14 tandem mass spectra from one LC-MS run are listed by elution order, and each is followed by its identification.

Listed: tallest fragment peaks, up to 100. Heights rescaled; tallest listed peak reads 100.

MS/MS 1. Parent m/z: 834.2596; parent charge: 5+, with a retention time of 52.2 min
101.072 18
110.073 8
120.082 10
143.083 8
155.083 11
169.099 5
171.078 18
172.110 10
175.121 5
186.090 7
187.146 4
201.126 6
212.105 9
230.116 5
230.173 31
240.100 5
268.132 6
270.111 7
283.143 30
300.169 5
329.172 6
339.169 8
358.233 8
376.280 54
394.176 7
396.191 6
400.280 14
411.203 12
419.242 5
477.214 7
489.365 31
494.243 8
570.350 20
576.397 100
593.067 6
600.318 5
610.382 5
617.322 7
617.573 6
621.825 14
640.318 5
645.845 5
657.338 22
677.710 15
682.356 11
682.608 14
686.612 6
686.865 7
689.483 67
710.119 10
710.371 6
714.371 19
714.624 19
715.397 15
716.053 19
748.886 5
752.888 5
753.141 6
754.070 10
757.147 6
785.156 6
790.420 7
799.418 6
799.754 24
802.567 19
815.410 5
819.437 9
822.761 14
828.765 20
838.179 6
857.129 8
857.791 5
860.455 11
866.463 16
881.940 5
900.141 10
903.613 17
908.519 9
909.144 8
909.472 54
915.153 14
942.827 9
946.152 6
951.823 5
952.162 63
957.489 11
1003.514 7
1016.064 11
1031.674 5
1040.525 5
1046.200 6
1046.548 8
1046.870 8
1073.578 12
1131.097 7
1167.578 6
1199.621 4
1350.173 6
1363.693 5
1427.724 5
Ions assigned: 376.280 y1, 489.365 y2, 576.397 y3, 689.483 y4, 802.567 y5, 903.613 y6, 1031.674 y7, 358.233 b1, 957.489 b6, 715.397 b8(2+), 1016.064 b11(2+), 677.710 b11(3+), 1073.578 b12(2+), 716.053 b12(3+), 754.070 b14(3+), 799.754 b15(3+), 828.765 b16(3+), 866.463 b17(3+), 1363.693 b18(2+), 909.472 b18(3+), 1427.724 b19(2+), 952.162 b19(3+), 1003.514 b21(3+), 1046.200 b22(3+), 155.083 int. PG, 186.090 int. GQ, 201.126 int. SL, 212.105 int. QT-H2O, 230.116 int. QT, 283.143 int. QPG, 411.203 int. QPGQ, 101.072 imm. Q, 110.073 imm. H, 230.173 whole tag
Suggested sequence: [TMT6plex]-QLQDQDK[TMT6plex]DK[TMT6plex]EDDGGHSLEQPGQQTLISLK[TMT6plex]
Estimated confidence: 99%
Formula: C167[13C]16H300N44[15N]4O61
Calculated monoisotopic mass: 4166.2267 Da
Mass error: +8.4 ppm
Source protein: Lymphocyte-specific protein 1 (Lsp1, P19973)
Precursor neutral mass: 4166.262 Da
Order not fixed by the main ion series: L2-D6, K7-D8, K9-D11, P20-G21

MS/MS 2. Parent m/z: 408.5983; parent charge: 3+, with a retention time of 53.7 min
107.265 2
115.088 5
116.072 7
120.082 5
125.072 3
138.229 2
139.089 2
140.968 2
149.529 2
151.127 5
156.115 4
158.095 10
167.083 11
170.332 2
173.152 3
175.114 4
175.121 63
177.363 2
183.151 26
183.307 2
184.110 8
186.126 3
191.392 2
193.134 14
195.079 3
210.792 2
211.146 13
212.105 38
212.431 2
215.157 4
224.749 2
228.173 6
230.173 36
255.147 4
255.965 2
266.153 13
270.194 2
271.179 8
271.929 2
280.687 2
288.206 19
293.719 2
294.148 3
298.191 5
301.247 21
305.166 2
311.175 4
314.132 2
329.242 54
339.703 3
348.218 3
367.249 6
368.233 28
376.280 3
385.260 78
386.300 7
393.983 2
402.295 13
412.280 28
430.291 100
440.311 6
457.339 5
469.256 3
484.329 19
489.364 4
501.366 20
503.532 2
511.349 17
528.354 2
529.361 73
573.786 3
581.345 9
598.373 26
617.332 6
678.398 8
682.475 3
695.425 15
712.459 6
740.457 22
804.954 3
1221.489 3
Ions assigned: 175.121 y1, 288.206 y2, 385.260 y3, 193.134 y3(2+), 484.329 y4, 598.373 y5, 695.425 y6, 348.218 y6(2+), 329.242 b1, 430.291 b2, 529.361 b3, 740.457 b5, 158.095 y1-NH3, 270.194 y2-H2O, 271.179 y2-NH3, 367.249 y3-H2O, 368.233 y3-NH3, 581.345 y5-NH3, 678.398 y6-NH3, 339.703 y6-NH3(2+), 412.280 b2-H2O, 511.349 b3-H2O, 301.247 a1, 402.295 a2, 501.366 a3, 712.459 a5, 183.151 int. PI-CO, 184.110 int. PN-CO, 211.146 int. PI, 212.105 int. PN, 311.175 int. VPN, 230.173 whole tag
Suggested sequence: [TMT6plex]-VTVPNVPIR
Estimated confidence: 99%
Formula: C53[13C]4H99N14[15N]O14
Calculated monoisotopic mass: 1222.7600 Da
Mass error: +10.6 ppm
Precursor neutral mass: 1222.773 Da
Order not fixed by the main ion series: none

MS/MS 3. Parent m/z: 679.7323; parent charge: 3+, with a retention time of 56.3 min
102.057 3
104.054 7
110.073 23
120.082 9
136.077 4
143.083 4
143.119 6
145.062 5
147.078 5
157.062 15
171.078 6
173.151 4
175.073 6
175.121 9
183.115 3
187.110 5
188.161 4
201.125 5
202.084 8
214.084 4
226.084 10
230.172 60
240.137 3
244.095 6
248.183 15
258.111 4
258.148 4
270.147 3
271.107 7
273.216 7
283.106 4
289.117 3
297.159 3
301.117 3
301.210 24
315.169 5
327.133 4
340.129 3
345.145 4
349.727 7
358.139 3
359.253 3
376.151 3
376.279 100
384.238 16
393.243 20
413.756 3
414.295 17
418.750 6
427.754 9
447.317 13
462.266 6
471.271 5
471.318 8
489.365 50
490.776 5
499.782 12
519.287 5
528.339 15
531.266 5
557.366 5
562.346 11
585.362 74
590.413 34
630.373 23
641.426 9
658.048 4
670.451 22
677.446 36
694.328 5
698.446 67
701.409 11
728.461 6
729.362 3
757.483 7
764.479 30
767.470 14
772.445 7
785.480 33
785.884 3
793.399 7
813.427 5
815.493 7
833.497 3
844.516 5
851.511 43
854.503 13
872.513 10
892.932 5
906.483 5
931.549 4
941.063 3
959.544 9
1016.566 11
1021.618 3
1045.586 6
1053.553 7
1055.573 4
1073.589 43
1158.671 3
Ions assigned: 376.279 y1, 489.365 y2, 590.413 y3, 677.446 y4, 764.479 y5, 851.511 y6, 1021.618 y8, 301.210 b1, 414.295 b2, 471.318 b3, 528.339 b4, 585.362 b5, 698.446 b6, 785.480 b7, 872.513 b8, 959.544 b9, 1016.566 b10, 1073.589 b11, 359.253 y1-NH3, 833.497 y6-H2O, 767.470 b7-H2O, 854.503 b8-H2O, 1055.573 b11-H2O, 273.216 a1, 557.366 a5, 670.451 a6, 757.483 a7, 844.516 a8, 931.549 a9, 145.062 int. SG, 147.078 int. SS-CO, 157.062 int. SS-H2O, 175.073 int. SS, 183.115 int. LS-H2O, 201.125 int. LS, 202.084 int. SGG, 240.137 int. GLS-H2O, 258.148 int. GLS, 289.117 int. SSGG, 315.169 int. GGLS, 230.172 whole tag
Suggested sequence: [TMT6plex]-AIGGGLSSSGGLSSSTIK[TMT6plex]
Estimated confidence: 99%
Formula: C81[13C]8H155N21[15N]2O30
Calculated monoisotopic mass: 2036.1519 Da
Mass error: +11.3 ppm
Precursor neutral mass: 2036.175 Da
Order not fixed by the main ion series: none

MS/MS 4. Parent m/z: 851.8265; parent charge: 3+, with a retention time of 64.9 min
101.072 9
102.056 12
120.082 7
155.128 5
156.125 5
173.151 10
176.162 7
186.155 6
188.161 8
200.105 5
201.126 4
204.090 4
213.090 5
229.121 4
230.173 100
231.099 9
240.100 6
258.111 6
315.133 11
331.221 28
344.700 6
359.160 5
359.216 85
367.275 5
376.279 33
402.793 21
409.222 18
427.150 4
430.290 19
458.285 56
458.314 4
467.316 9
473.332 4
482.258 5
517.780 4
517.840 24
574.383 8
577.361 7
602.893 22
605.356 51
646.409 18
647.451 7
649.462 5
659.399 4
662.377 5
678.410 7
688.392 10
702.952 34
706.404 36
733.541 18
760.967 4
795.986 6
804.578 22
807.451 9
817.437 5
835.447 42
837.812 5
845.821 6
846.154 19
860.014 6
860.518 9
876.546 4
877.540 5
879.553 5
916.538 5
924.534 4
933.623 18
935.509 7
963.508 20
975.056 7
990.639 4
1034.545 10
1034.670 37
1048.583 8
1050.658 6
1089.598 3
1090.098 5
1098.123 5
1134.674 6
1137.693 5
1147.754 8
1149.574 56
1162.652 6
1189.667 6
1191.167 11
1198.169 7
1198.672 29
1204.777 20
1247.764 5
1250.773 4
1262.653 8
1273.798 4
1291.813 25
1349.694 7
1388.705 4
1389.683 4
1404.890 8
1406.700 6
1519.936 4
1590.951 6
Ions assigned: 376.279 y1, 733.541 y2, 367.275 y2(2+), 804.578 y3, 402.793 y3(2+), 933.623 y4, 467.316 y4(2+), 1034.670 y5, 517.840 y5(2+), 1147.754 y6, 574.383 y6(2+), 1204.777 y7, 602.893 y7(2+), 1291.813 y8, 646.409 y8(2+), 1404.890 y9, 702.952 y9(2+), 1519.936 y10, 1590.951 y11, 795.986 y11(2+), 860.014 y12(2+), 924.534 y13(2+), 975.056 y14(2+), 1098.123 y16(2+), 359.216 b1, 458.285 b2, 605.356 b3, 706.404 b4, 835.447 b5, 963.508 b6, 1034.545 b7, 1149.574 b8, 1262.653 b9, 1349.694 b10, 1089.598 b16(2+), 458.314 y4-H2O(2+), 1273.798 y8-H2O, 688.392 b4-H2O, 817.437 b5-H2O, 1388.705 b11-H2O, 1389.683 b11-NH3, 331.221 a1, 430.290 a2, 577.361 a3, 678.410 a4, 807.451 a5, 935.509 a6, 845.821 p-H2O(3+), 846.154 p-NH3(3+), 200.105 int. QA, 201.126 int. LS, 213.090 int. TE-H2O, 229.121 int. DL, 231.099 int. TE, 240.100 int. EQ-H2O, 258.111 int. EQ, 315.133 int. QAD, 359.160 int. TEQ, 659.399 int. TEAK[TMT6plex], 101.072 imm. Q, 102.056 imm. E, 120.082 imm. F, 230.173 whole tag, 860.518 y12(2+)+i, 1090.098 b16(2+)+i
Suggested sequence: [TMT6plex]-EVFTEQADLSGITEAK[TMT6plex]K[TMT6plex]
Estimated confidence: 99%
Formula: C105[13C]12H192N23[15N]3O36
Calculated monoisotopic mass: 2552.4306 Da
Mass error: +10.6 ppm
Source protein: Serine (or cysteine) peptidase inhibitor, clade A, member 3K (Serpina3k, A0A0R4J0I1)
Precursor neutral mass: 2552.458 Da
Order not fixed by the main ion series: none

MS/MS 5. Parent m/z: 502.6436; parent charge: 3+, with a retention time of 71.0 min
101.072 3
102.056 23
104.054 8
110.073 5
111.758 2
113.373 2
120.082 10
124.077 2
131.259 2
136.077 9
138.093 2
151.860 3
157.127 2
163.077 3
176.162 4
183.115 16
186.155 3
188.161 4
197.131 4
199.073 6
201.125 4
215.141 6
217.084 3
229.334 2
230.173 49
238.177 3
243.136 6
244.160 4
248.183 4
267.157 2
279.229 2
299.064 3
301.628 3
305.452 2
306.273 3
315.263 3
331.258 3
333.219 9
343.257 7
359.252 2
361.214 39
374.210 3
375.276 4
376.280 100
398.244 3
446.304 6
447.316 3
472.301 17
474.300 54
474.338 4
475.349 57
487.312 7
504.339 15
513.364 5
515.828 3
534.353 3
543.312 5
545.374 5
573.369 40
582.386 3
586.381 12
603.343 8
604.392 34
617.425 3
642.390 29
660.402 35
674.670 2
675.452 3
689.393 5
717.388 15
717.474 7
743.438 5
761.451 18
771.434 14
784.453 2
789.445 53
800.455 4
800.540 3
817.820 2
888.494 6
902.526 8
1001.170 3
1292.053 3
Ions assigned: 376.280 y1, 475.349 y2, 238.177 y2(2+), 604.392 y3, 717.474 y4, 361.214 b1, 474.300 b2, 573.369 b3, 660.402 b4, 789.445 b5, 902.526 b6, 359.252 y1-NH3, 586.381 y3-H2O, 642.390 b4-H2O, 771.434 b5-H2O, 333.219 a1, 446.304 a2, 545.374 a3, 761.451 a5, 199.073 int. SE-H2O, 215.141 int. EI-CO, 217.084 int. SE, 243.136 int. EI, 102.056 imm. E, 104.054 imm. M, 230.173 whole tag
Suggested sequence: [TMT6plex]-MLVSEIEVK[TMT6plex]
Estimated confidence: 99%
Formula: C62[13C]8H122N12[15N]2O19S
Calculated monoisotopic mass: 1504.8940 Da
Mass error: +9.9 ppm
Source protein: Dystonin (Dst, Q91ZU6)
Precursor neutral mass: 1504.909 Da
Order not fixed by the main ion series: none

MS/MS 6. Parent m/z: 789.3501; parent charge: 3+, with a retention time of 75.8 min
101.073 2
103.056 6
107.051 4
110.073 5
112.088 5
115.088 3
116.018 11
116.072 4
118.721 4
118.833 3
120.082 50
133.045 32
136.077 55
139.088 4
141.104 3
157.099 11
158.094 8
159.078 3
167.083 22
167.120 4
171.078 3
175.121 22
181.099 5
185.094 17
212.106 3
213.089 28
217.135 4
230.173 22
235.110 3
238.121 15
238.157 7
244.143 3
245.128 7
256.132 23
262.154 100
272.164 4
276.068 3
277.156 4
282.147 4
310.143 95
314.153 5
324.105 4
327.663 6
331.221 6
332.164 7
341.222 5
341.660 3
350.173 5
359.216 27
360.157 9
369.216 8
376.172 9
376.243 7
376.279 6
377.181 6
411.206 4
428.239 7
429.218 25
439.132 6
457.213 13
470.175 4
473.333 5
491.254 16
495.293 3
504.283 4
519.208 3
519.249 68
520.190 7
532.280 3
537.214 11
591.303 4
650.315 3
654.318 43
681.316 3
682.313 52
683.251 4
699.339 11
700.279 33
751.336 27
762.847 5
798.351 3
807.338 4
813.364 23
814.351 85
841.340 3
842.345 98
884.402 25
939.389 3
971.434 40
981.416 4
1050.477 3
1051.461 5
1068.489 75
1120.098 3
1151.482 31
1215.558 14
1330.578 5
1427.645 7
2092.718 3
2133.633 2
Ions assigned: 175.121 y1, 262.154 y2, 377.181 y3, 537.214 y4, 700.279 y5, 813.364 y6, 884.402 y7, 971.434 y8, 1068.489 y9, 1215.558 y10, 1330.578 y11, 1427.645 y12, 762.847 y13(2+), 359.216 b1, 519.249 b2, 682.313 b3, 842.345 b4, 1151.482 b7, 158.094 y1-NH3, 244.143 y2-H2O, 245.128 y2-NH3, 360.157 y3-NH3, 519.208 y4-H2O, 520.190 y4-NH3, 683.251 y5-NH3, 1050.477 y9-H2O, 1051.461 y9-NH3, 331.221 a1, 491.254 a2, 654.318 a3, 814.351 a4, 157.099 int. PS-CO, 159.078 int. SA, 167.083 int. PS-H2O, 185.094 int. PS, 213.089 int. PD, 238.121 int. PSA-H2O, 256.132 int. PSA, 272.164 int. SAL, 276.068 int. C[Carbamidomethyl]D, 277.156 int. LY, 310.143 int. PPD, 314.153 int. FPS-H2O, 324.105 int. C[Carbamidomethyl]Y, 332.164 int. FPS, 369.216 int. PSAL, 439.132 int. YC[Carbamidomethyl]D, 457.213 int. PPDF, 470.175 int. C[Carbamidomethyl]PPD, 532.280 int. PSALY, 112.088 imm. R-NH3, 120.082 imm. F, 133.045 imm. C(cam), 136.077 imm. Y, 230.173 whole tag
Suggested sequence: [TMT6plex]-EC[Carbamidomethyl]YC[Carbamidomethyl]PPDFPSALYC[Carbamidomethyl]DSR
Estimated confidence: 99%
Formula: C99[13C]4H149N24[15N]O33S3
Calculated monoisotopic mass: 2365.0016 Da
Mass error: +11.3 ppm
Source protein: Prolargin (Prelp, Q9JK53)
Precursor neutral mass: 2365.028 Da
Order not fixed by the main ion series: none

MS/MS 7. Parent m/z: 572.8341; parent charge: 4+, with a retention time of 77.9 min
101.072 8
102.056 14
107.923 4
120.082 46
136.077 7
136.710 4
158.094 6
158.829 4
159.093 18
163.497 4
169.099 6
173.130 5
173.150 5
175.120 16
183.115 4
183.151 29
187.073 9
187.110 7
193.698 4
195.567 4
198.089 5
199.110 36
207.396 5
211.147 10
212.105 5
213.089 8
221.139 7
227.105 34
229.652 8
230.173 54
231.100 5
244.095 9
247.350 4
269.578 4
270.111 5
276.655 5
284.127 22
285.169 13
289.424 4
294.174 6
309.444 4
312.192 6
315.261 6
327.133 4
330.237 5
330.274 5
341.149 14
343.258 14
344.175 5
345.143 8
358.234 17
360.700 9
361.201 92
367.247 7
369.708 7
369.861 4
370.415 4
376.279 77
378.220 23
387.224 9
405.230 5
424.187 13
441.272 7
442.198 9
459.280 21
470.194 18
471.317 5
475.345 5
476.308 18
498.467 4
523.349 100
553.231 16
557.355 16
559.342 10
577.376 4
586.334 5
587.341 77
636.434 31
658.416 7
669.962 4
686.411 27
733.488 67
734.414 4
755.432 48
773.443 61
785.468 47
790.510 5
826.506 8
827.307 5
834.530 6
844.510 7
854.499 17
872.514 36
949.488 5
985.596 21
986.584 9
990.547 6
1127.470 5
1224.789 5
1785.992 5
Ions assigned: 376.279 y1, 523.349 y2, 636.434 y3, 733.488 y4, 367.247 y4(2+), 834.530 y5, 358.234 b1, 459.280 b2, 587.341 b3, 686.411 b4, 773.443 b5, 872.514 b6, 985.596 b7, 441.272 b2-H2O, 755.432 b5-H2O, 854.499 b6-H2O, 330.237 a1, 559.342 a3, 658.416 a4, 169.099 int. VS-H2O, 183.151 int. LP-CO, 187.073 int. EG, 187.110 int. VS, 199.110 int. TP, 211.147 int. LP, 213.089 int. ET-H2O, 227.105 int. PE, 231.100 int. ET, 244.095 int. EGG, 284.127 int. PEG, 341.149 int. PEGG, 345.143 int. GGET, 470.194 int. PEGGE, 101.072 imm. Q, 102.056 imm. E, 120.082 imm. F, 230.173 whole tag
Suggested sequence: [TMT6plex]-QTQVSVLPEGGETPLFK[TMT6plex]
Estimated confidence: 99%
Formula: C98[13C]8H172N22[15N]2O31
Calculated monoisotopic mass: 2287.2829 Da
Mass error: +10.6 ppm
Precursor neutral mass: 2287.307 Da
Order not fixed by the main ion series: P8-E12

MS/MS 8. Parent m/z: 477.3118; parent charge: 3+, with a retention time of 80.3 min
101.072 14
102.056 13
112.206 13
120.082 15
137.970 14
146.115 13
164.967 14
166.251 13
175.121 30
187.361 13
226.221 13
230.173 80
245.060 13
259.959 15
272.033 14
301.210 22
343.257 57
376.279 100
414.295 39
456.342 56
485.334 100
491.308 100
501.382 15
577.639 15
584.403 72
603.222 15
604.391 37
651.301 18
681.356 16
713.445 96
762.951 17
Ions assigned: 376.279 y1, 491.308 y2, 604.391 y3, 301.210 b1, 414.295 b2, 485.334 b3, 584.403 b4, 713.445 b5, 102.056 imm. E, 230.173 whole tag
Suggested sequence: [TMT6plex]-ALAVELLDK[TMT6plex]
Estimated confidence: 99%
Formula: C60[13C]8H118N12[15N]2O18
Calculated monoisotopic mass: 1428.8958 Da
Mass error: +12.4 ppm
Source protein: Mitogen-activated protein kinase kinase kinase kinase 5 (Map4k5, Q8BPM2)
Precursor neutral mass: 1428.914 Da
Order not fixed by the main ion series: none

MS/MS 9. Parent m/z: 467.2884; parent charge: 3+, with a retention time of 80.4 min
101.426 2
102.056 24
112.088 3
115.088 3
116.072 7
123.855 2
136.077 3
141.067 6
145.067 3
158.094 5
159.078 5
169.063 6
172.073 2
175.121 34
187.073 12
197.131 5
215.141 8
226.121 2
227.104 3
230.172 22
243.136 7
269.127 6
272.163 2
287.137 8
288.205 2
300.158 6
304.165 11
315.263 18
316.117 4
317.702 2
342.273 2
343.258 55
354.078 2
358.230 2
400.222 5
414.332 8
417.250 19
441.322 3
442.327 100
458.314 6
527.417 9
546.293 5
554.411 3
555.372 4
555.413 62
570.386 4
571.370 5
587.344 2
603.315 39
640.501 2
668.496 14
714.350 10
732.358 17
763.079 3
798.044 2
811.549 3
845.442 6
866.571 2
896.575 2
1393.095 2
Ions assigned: 175.121 y1, 304.165 y2, 417.250 y3, 546.293 y4, 603.315 y5, 732.358 y6, 845.442 y7, 343.258 b1, 442.327 b2, 555.413 b3, 668.496 b4, 158.094 y1-NH3, 287.137 y2-NH3, 400.222 y3-NH3, 714.350 y6-H2O, 315.263 a1, 414.332 a2, 527.417 a3, 640.501 a4, 159.078 int. EG-CO, 169.063 int. EG-H2O, 187.073 int. EG, 215.141 int. LE-CO, 243.136 int. LE, 300.158 int. LEG, 316.117 int. EGE, 102.056 imm. E, 112.088 imm. R-NH3, 230.172 whole tag
Suggested sequence: [TMT6plex]-LVILEGELER
Estimated confidence: 99%
Formula: C60[13C]4H111N14[15N]O19
Calculated monoisotopic mass: 1398.8285 Da
Mass error: +10.6 ppm
Source protein: Tropomyosin beta chain (Tpm2, P58774)
Precursor neutral mass: 1398.843 Da
Order not fixed by the main ion series: none

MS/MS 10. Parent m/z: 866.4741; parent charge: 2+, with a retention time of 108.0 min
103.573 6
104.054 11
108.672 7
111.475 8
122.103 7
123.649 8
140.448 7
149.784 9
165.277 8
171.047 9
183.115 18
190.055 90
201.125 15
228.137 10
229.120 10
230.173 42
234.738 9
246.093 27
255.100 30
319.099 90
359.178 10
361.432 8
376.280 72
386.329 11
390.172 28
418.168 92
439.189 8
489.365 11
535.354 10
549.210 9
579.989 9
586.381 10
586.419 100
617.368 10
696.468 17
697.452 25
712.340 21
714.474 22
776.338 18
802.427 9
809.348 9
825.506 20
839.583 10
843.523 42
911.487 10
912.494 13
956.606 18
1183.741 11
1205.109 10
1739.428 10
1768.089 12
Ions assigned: 376.280 y1, 489.365 y2, 586.419 y3, 714.474 y4, 843.523 y5, 956.606 y6, 535.354 y7(2+), 1183.741 y8, 190.055 b1, 319.099 b2, 418.168 b3, 549.210 b4, 776.338 b6, 696.468 y4-H2O, 697.452 y4-NH3, 825.506 y5-H2O, 255.100 b2-CH4SO, 712.340 b6-CH4SO, 390.172 a3, 201.125 int. EV-CO, 228.137 int. NL, 229.120 int. EV, 246.093 int. MN, 359.178 int. MNL, 104.054 imm. M, 230.173 whole tag
Suggested sequence: [Acetyl]-M[Oxidation]EVMNLIEQPIK[TMT6plex]
Estimated confidence: 99%
Formula: C73[13C]4H131N16[15N]O23S2
Calculated monoisotopic mass: 1730.9150 Da
Mass error: +10.8 ppm
Source protein: Junction plakoglobin (Jup, Q02257)
Precursor neutral mass: 1730.934 Da
Order not fixed by the main ion series: none

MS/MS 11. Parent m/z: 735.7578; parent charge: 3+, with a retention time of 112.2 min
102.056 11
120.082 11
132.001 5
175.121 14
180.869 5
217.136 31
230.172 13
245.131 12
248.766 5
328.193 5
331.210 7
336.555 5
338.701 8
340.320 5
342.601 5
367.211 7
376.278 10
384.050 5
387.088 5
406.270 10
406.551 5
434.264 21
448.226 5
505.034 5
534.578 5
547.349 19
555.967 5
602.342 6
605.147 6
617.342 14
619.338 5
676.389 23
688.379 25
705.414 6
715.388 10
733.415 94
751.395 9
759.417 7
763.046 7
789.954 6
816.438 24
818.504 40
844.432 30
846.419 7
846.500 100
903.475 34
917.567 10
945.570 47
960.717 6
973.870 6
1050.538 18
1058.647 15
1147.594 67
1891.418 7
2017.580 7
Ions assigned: 175.121 y1, 331.210 y3, 617.342 y6, 688.379 y7, 759.417 y8, 816.438 y9, 903.475 y10, 1050.538 y11, 1147.594 y12, 434.264 b2, 547.349 b3, 676.389 b4, 733.415 b5, 846.500 b6, 945.570 b7, 1058.647 b8, 406.270 a2, 705.414 a5, 818.504 a6, 217.136 int. PF-CO, 245.131 int. PF, 102.056 imm. E, 120.082 imm. F, 230.172 whole tag
Suggested sequence: [TMT6plex]-GFLEGLVLPFSGAASAQGVR
Estimated confidence: 90%
Formula: C98[13C]4H162N25[15N]O28
Calculated monoisotopic mass: 2204.2156 Da
Mass error: +16.3 ppm
Source protein: Collagen alpha-1(VII) chain (Col7a1, Q63870)
Precursor neutral mass: 2204.252 Da
Order not fixed by the main ion series: G1-F2, S15-Q17, G18-V19

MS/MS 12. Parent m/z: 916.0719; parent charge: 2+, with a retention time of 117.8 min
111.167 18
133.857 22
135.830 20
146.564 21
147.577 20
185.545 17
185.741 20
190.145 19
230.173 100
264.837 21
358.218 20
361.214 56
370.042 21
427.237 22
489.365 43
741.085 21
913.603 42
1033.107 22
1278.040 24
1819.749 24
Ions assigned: 489.365 y2, 913.603 y6, 361.214 b1
Suggested sequence: [TMT6plex]-MPFISIPVLDIK[TMT6plex]
Estimated confidence: 90%
Formula: C82[13C]8H149N15[15N]2O20S
Calculated monoisotopic mass: 1830.1095 Da
Mass error: +10.8 ppm
Source protein: Reversion-inducing cysteine-rich protein with Kazal motifs (Reck, Q9Z0J1)
Precursor neutral mass: 1830.129 Da
Order not fixed by the main ion series: P2-I6, P7-D10, I11-K12

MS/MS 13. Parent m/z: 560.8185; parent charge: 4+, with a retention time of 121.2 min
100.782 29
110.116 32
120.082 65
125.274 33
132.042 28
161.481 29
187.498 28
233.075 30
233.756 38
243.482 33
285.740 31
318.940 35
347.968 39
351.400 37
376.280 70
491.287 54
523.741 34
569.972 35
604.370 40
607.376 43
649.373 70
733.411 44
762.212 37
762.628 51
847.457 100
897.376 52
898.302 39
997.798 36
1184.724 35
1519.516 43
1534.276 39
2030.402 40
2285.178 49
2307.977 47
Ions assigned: 376.280 y1, 649.373 y4, 491.287 b2, 604.370 b3, 733.411 b4, 847.457 b5, 120.082 imm. F
Suggested sequence: [TMT6plex]-NFLENLVTAFNVGSEK[TMT6plex]
Estimated confidence: 90%
Formula: C96[13C]8H164N22[15N]2O30
Calculated monoisotopic mass: 2239.2254 Da
Mass error: +8.7 ppm
Source protein: Collagen alpha-1(XIV) chain (Col14a1, Q80X19)
Precursor neutral mass: 2239.245 Da
Order not fixed by the main ion series: N1-F2, L6-V12, G13-E15

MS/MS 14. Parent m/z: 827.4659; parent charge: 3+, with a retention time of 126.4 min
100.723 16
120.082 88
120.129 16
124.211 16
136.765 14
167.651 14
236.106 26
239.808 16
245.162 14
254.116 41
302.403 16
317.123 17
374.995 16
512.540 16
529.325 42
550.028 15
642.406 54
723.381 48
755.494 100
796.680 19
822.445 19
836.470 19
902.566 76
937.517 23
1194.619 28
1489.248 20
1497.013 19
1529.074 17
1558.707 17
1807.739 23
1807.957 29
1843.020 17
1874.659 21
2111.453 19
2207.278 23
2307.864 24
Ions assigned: 723.381 y7, 836.470 y8, 937.517 y9, 1194.619 y12, 529.325 b3, 642.406 b4, 755.494 b5, 902.566 b6, 120.082 imm. F
Suggested sequence: [TMT6plex]-LGELLFPSSLAGETLGSFSGLR
Estimated confidence: 90%
Formula: C110[13C]4H183N26[15N]O34
Calculated monoisotopic mass: 2479.3525 Da
Mass error: +9.4 ppm
Source protein: Nuclear pore complex protein Nup214 (Nup214, Q80U93)
Precursor neutral mass: 2479.376 Da
Order not fixed by the main ion series: L1-E3, P7-L10, A11-E13, G16-R22

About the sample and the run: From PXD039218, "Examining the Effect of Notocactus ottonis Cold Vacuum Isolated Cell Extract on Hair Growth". Sample conditions: organism: Mus musculus; material: skin; treatment: vehicle (propylene glycol, ethanol, water); time: 1 week; fraction: 4. The digestion used trypsin. Instrument: Q Exactive; fragmentation: HCD.